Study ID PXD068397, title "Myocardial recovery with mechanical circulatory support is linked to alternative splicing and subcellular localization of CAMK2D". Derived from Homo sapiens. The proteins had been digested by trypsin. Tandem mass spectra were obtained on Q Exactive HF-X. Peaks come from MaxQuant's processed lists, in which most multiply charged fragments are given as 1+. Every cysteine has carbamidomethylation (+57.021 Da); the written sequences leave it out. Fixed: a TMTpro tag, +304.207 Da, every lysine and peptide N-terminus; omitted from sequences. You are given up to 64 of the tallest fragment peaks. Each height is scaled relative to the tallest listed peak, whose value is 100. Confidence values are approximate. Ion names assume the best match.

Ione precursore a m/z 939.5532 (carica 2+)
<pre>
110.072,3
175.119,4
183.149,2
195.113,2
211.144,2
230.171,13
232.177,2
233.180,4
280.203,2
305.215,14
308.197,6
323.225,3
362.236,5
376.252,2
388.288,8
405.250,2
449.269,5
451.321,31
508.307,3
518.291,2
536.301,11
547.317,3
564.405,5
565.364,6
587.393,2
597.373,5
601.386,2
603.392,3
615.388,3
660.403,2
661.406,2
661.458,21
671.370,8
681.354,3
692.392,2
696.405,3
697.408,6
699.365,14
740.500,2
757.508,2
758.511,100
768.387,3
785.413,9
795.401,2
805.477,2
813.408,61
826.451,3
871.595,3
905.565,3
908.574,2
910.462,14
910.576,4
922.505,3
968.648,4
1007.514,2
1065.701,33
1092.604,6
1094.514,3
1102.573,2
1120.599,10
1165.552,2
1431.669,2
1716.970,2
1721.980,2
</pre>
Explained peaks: 451.321 = y1 +K, 564.405 = y2 +L, 661.458 = y3 +P, 758.511 = y4 +P, 871.595 = y5 +L, 968.648 = y6 +P, 1065.701 = y7 +P, 362.236 = b1 +G, 449.269 = b2 +S, 536.301 = b3 +S, 699.365 = b4 +Y, 813.408 = b5 +N, 910.462 = b6 +P, 1007.514 = b7 +P, 1120.599 = b8 +L, 740.500 = y4-H2O, 518.291 = b3-H2O, 681.354 = b4-H2O, 795.401 = b5-H2O, 508.307 = a3, 671.370 = a4, 785.413 = a5, 1092.604 = a8, 183.149 = int PL-CO, 195.113 = int PP, 211.144 = int PL, 308.197 = int PPL, 405.250 = int PPLP, 615.388 = int PPLPPL, 305.215 = tag ion
Suggested sequence: GSSYNPPLPPLK (confidence 99%)
Molecular formula: C75[13C]14H142N16[15N]4O23 | Protein: Kalirin (KALRN, O60229) | Observed mass: 1877.092 Da